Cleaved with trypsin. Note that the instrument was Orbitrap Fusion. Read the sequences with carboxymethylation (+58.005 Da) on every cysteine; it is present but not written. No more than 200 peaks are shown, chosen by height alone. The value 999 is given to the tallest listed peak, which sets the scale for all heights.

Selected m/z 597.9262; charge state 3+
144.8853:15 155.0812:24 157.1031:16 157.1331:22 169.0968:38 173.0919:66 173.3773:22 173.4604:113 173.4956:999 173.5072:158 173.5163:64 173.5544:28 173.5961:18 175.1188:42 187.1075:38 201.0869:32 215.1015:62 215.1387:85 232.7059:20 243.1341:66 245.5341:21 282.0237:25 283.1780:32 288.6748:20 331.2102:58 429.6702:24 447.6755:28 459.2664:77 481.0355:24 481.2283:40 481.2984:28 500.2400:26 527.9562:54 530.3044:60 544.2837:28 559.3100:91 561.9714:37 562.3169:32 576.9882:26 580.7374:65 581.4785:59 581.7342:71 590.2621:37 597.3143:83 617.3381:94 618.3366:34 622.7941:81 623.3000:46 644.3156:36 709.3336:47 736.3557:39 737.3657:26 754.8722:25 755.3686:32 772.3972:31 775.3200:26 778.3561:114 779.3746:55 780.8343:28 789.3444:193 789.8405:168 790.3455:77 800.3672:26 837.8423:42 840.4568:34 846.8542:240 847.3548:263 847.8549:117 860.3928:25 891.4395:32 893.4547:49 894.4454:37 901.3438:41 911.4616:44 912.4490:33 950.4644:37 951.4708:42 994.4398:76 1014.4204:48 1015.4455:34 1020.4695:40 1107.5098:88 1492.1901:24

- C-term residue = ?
  Arginine [R].

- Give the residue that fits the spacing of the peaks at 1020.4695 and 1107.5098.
  The gap is 87.0403, which matches serine (S), residue mass 87.0320.

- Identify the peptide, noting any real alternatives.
  * VDCTAHSELCSAQGVR	0.99

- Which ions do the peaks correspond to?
  175.1188 is y1+, 331.2102 is y3+, 459.2664 is y4+, 530.3044 is y5+, 617.3381 is y6+, 778.3561 is y7+, 891.4395 is y8+, 1020.4695 is y9+, 1107.5098 is y10+, 622.7941 is y11++, 789.3444 is y14++, 846.8542 is y15++, 215.1015 is b2+, 901.3438 is b8+, 1014.4204 is b9+, 780.8343 is y14-NH3++, 837.8423 is y15-H2O++, 187.1075 is a2+, 618.3366 is y6+ M+1, 623.3000 is y11++ M+1, 789.8405 is y14++ M+1, 790.3455 is y14++ M+2, 847.3548 is y15++ M+1, 847.8549 is y15++ M+2

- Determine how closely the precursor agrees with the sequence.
  m/z (calc) = 597.9261; error = +0.2 ppm.